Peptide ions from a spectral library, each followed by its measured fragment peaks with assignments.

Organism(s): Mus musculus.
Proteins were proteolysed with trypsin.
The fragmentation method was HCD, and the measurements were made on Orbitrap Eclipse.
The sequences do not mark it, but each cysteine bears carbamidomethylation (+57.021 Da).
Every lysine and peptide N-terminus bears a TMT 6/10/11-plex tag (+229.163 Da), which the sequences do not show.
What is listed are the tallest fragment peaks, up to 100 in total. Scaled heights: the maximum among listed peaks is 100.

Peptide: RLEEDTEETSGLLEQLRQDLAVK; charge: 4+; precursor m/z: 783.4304
436.7369|100 [b5++]
376.2755|57 [y1]
230.1699|47 [whole tag]
616.3032|44 [b8++]
771.4634|37 [y11++]
900.0314|36 [y14++]
551.7819|36 [b7++]
856.5156|32 [y13++]
951.0569|31 [y15++ iso1]
659.4648|30 [y4]
475.3437|25 [y2]
872.4660|24 [b5]
738.8537|24 [b11++]
950.5550|24 [y15++]
546.3807|23 [y3]
537.7845|21
714.9214|19 [y10++]
1015.5785|18 [y16++ iso1]
729.8483|17 [b11-H2O++]
602.3058|17
650.4003|17 [y9++]
855.4399|16 [b5-NH3]
613.3673|16
400.7447|16
1102.5555|15 [b7]
1130.1221|14 [y18++]
666.8273|13 [b9++]
181.5718|13
379.2235|13 [b4++]
611.3707|12 [b3-NH3]
779.1771|12 [parent-NH3++++]
795.3965|12 [b12++]
1231.5977|12 [b8]
658.3229|12 [b9-H2O++ iso1]
726.4517|11
314.7024|11 [b3++]
487.2610|11 [b6++]
828.5060|11 [y12++ iso1]
365.2261|11
1015.0762|10 [y16++]
779.4277|10 [parent-NH3++++ iso1]
701.3381|10 [b10-H2O++]
1476.6992|10 [b11]
902.5486|9 [y6]
482.3283|9 [b2-NH3]
1237.1221|9 [b19++ iso1]
657.8219|9 [b9-H2O++]
1074.5609|8 [a7]
1006.5674|8 [y16-NH3++]
883.4619|8
644.8165|8
652.8293|8
586.3716|8 [y8++]
740.4133|8 [b4-NH3]
774.4907|8 [y5]
828.0066|7 [y12++]
110.0713|7
710.3423|7 [b10++]
300.7049|7
169.0969|7
578.3702|7
1079.5979|7 [y17++]
413.2880|6
991.8618|6
1041.6233|6 [y7-NH3]
484.3251|6
473.2634|6
300.2039|6
1053.5673|6
542.7762|6 [b7-H2O++]
1203.6016|6 [a8]
956.4873|6 [b6-NH3]
258.1446|6 [internal SGL]
1641.9312|5
1140.5990|5
757.4417|5 [b4]
259.0923|5 [internal EE]
231.0973|5 [internal TE]
778.9271|5 [parent-H2O++++]
1315.1848|5
120.0807|5
824.7505|5 [b19+++]
781.3986|5
136.0757|5
1085.5308|5 [b7-NH3]
1236.6212|5 [b19++]
369.2446|5
284.1239|5
181.5786|5
973.5147|5 [b6]
1644.9318|5
248.1805|4
243.1336|4 [internal LE]
529.7687|4
1364.7228|4
1328.6862|4 [b21++]
628.3964|4 [b3]
585.3723|4
705.9154|4 [y10-H2O++]
477.3225|4
Estimated confidence: almost certain

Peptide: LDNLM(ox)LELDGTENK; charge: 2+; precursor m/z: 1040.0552
230.1699|100 [whole tag]
458.2808|39 [b2]
572.3238|23 [b3]
777.4297|23 [y5]
376.2755|22 [y1]
1008.5565|20
657.4128|14 [a4]
343.2539|14 [b1]
685.4078|13 [b4]
490.3183|13 [y2]
768.4449|12 [b5-CH4SO]
315.2591|11 [a1]
652.3653|10
544.3291|9 [a3]
181.5752|8
1239.6835|8 [b9-CH4SO iso1]
1010.5707|7 [b7-CH4SO]
505.2968|7
434.2598|6
188.1594|6
619.3609|6 [y3]
892.4564|6 [y6]
1238.6803|5 [b9-CH4SO]
1006.5431|5 [y7 iso1]
1005.5410|5 [y7]
447.3125|5
173.1493|5
973.5186|5
881.5281|5 [b6-CH4SO]
287.1915|5
186.1526|5
751.4324|4
1331.7039|4 [y10-CH4SO iso1]
406.2647|4
1135.5854|4 [y8 iso1]
120.0807|4
624.3705|4
176.1594|4
248.1805|3
1248.6678|3 [y9 iso1]
360.2807|3
1134.5830|3 [y8]
110.0713|3
999.5522|3
1330.7012|3 [y10-CH4SO]
136.0756|3
720.4084|3 [y4]
212.1026|3
562.3400|3
313.2434|2
914.4968|2
229.1666|2
477.3022|2
1247.6674|2 [y9]
473.2921|2 [y2-NH3]
230.0768|2
527.3023|2
982.5767|2
832.4427|2 [b5]
698.3663|2
1558.8309|2
386.2962|2
853.5338|2
1861.9822|2
976.5723|2
377.2383|2
430.2863|2 [a2]
1124.6570|2 [b8-CH4SO iso1]
330.2701|2
1857.9727|2
592.3372|2
197.1281|2
175.1560|2
615.3662|2
875.4441|2
175.1188|2
1860.9850|2
723.4360|2
1444.7921|2
1033.0431|2
273.2122|2
762.3644|2
229.1181|2
937.5059|2
343.1611|2 [internal DNL]
708.3401|2
359.2130|1
501.3236|1
1075.5688|1
1123.6531|1 [b8-CH4SO]
1060.5538|1
543.3322|1
555.2968|1 [b3-NH3]
601.3499|1 [y3-H2O]
243.1333|1
331.1764|1
475.3072|1
677.3666|1
776.4292|1
987.5308|1 [y7-H2O]
Estimated confidence: almost certain

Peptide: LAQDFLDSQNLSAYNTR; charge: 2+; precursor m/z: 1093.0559
230.1700|100 [whole tag]
444.2652|32
110.0713|30
545.3127|26
376.2755|25
644.3809|22
758.4235|21
562.3544|20
657.3761|17 [b4]
872.4656|14
343.2541|14 [b1]
1153.5566|13 [y10]
181.5746|13
301.2435|13
762.4334|12
315.2592|12 [a1]
329.2384|11
120.0807|10 [Imm-F]
1141.5654|9
691.3966|8
175.1188|8 [y1]
136.0756|8 [Imm-Y]
616.3858|8
1270.6077|7
186.1527|7
188.1594|7
804.4440|7 [b5]
414.2911|6 [b2]
517.3177|6
195.0875|6
1032.5546|6 [b7]
173.1494|6
844.4706|5
245.0766|5
555.3335|5
730.4283|5
955.5024|5
875.5174|5
167.0926|5
176.1595|4
216.0977|4
976.5652|4
340.1249|4
229.0929|4
501.2867|4
1528.7319|4 [y13]
478.2555|4
626.3705|4
542.3494|4 [b3]
386.2961|4 [a2]
225.0980|4
376.1865|4
248.1806|4
527.3021|4
315.1296|3
917.5273|3 [b6]
282.1194|3
855.4398|3
264.1091|3
373.1831|3 [y3-NH3]
1124.5431|3
228.1340|3
1320.6968|3
776.4497|3 [a5]
1047.6002|3
187.0712|3
510.2547|3
202.0820|3
436.7372|3
661.4078|3
301.2071|3
158.0924|3 [y1-NH3]
827.4453|3
341.1455|2
229.1668|2
673.3847|2
372.2806|2
428.1773|2
562.7733|2
426.2905|2
397.1464|2
292.1038|2
178.0610|2
159.0916|2
226.1184|2
447.3128|2
514.3547|2 [a3]
313.2068|2
600.3547|2
711.3411|2 [y6]
469.7423|2 [y8++]
1118.6375|2
316.1136|2
367.2294|2
201.1233|2
351.1408|2
198.0873|2
411.1619|2
624.3099|2 [y5]
215.1387|2
Estimated confidence: almost certain